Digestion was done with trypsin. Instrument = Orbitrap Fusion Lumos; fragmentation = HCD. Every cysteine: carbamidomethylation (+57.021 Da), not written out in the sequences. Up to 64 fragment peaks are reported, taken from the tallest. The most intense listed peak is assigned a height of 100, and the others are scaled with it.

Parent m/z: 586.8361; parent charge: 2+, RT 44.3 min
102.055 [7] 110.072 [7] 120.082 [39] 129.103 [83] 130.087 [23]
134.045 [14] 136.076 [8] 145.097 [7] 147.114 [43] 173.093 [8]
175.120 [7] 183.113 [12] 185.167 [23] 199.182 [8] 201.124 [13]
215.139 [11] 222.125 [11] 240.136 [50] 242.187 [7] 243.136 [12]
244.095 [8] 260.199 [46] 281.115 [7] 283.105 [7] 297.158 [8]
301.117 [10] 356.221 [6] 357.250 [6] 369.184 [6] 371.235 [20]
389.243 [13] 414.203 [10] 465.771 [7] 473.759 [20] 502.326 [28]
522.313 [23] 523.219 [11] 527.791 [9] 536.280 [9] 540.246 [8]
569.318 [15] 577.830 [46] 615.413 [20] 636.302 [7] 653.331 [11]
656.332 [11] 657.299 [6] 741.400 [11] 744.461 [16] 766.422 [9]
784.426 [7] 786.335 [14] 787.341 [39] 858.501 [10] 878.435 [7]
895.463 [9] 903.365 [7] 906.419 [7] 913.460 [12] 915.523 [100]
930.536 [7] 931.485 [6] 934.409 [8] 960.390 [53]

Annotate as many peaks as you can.
mz,ion
102.055,a(1)
129.103,y(1)-H2O
130.087,y(1)-NH3
147.114,y(1)
215.139,internal EI-CO
240.136,b(2)-H2O
242.187,y(2)-H2O
243.136,internal EI
244.095,internal NE
260.199,y(2)
283.105,internal GNE-H2O
297.158,b(3)-H2O
301.117,internal GNE
356.221,internal EIL
371.235,y(3)-H2O
389.243,y(3)
414.203,internal GNEI
502.326,y(4)
522.313,y(9) 2+
540.246,b(5)-H2O
577.830,p-H2O 2+
615.413,y(5)
653.331,b(6)-H2O
744.461,y(6)
766.422,b(7)-H2O
784.426,b(7)
858.501,y(7)
895.463,b(8)-H2O
915.523,y(8)

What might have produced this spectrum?
EKGNEILELK [almost certain]

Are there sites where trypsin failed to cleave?
1 in total, after K2.

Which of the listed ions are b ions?
b7.